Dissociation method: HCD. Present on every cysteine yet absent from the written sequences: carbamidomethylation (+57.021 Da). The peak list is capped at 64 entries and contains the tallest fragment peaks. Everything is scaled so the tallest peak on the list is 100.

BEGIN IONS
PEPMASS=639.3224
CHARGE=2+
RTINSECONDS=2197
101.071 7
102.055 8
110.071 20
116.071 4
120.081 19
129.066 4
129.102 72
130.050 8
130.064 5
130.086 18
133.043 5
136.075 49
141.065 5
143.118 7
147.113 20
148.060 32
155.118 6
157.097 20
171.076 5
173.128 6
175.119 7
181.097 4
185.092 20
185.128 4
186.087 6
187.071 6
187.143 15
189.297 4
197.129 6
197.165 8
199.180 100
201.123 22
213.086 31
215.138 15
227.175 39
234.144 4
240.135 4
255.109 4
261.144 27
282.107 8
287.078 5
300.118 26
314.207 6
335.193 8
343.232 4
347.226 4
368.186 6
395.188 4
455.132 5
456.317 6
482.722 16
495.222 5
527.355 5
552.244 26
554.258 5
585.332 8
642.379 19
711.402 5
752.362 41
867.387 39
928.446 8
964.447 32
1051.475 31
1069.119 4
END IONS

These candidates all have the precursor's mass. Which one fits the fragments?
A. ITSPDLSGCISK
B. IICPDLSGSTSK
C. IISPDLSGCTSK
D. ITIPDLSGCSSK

C: IISPDLSGCTSK.

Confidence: 0.99
Annotation:
129.102 y1-H2O
130.086 y1-NH3
133.043 imm(C(cam))
147.113 y1
199.180 a2
227.175 b2
234.144 y2
282.107 internal SPD-H2O
300.118 internal SPD
314.207 b3
335.193 y3
482.722 y9(2+)
495.222 y4
552.244 y5
752.362 y7
867.387 y8
964.447 y9
1051.475 y10